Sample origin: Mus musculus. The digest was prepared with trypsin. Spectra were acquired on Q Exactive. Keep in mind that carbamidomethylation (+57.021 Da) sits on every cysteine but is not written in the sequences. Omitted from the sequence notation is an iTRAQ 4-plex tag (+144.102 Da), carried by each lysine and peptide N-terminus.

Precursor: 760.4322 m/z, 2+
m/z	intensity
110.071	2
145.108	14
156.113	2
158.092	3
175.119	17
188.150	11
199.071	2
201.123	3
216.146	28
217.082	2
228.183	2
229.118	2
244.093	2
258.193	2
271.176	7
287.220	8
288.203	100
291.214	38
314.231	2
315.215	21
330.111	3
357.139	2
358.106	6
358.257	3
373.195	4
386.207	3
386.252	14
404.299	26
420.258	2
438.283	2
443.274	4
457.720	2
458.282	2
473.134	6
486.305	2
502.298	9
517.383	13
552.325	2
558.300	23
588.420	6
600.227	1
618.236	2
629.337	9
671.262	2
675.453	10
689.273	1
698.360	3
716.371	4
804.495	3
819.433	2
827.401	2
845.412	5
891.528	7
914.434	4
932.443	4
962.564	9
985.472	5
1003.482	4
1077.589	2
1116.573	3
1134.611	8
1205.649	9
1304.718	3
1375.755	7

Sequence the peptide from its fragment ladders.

The 2+ precursor ion, m/z 760.4322, has neutral mass 1518.850 Da.

Take water plus a proton (19.018) as the start and read the y series from the C-terminus:
y1 291.214: +272.196 = K(+144.10)
y2 404.299: +113.085 = L/I
y3 517.383: +113.084 = L/I
y4 588.420: +71.037 = A
y5 675.453: +87.033 = S
y6 804.495: +129.042 = E
y7 891.528: +87.033 = S
y8 962.564: +71.036 = A
y9 1077.589: +115.025 = D
y10 1134.611: +57.022 = G
y11 1205.649: +71.038 = A
y12 1304.718: +99.069 = V
From the final y ion to the whole peptide (MH+): 215.14 = A with the terminal +144.10

b series from the N-terminal end, starting value H+ (1.007):
b1 216.146: +215.139 = A with the terminal +144.10
b2 315.215: +99.069 = V
b3 386.252: +71.037 = A
b4 443.274: +57.022 = G
b5 558.300: +115.026 = D
b6 629.337: +71.037 = A
b7 716.371: +87.034 = S
b8 845.412: +129.041 = E
b9 932.443: +87.031 = S
b10 1003.482: +71.039 = A
b11 1116.573: +113.091 = L/I
The last b ion falls 385.27 short of MH+ minus water, which corresponds to a gap, perhaps K(+144.10) + L/I

Record: peptide AVAGDASESALLK, matched; mass 1518.850 Da, calculated. The ladders do not distinguish L from I.

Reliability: high
Explained peaks: y1+ 291.214; y2+ 404.299; y3+ 517.383; y4+ 588.420; y5+ 675.453; y6+ 804.495; y7+ 891.528; y8+ 962.564; y9+ 1077.589; y10+ 1134.611; y11+ 1205.649; y12+ 1304.718; b1+ 216.146; b2+ 315.215; b3+ 386.252; b4+ 443.274; b5+ 558.300; b6+ 629.337; b7+ 716.371; b8+ 845.412; b9+ 932.443; b10+ 1003.482; b11+ 1116.573; b7-H2O+ 698.360; b8-H2O+ 827.401; b9-H2O+ 914.434; b10-H2O+ 985.472; a1+ 188.150; a2+ 287.220; a3+ 358.257; SE-H2O internal 199.071; SE internal 217.082; AGD internal 244.093; intact tag 145.108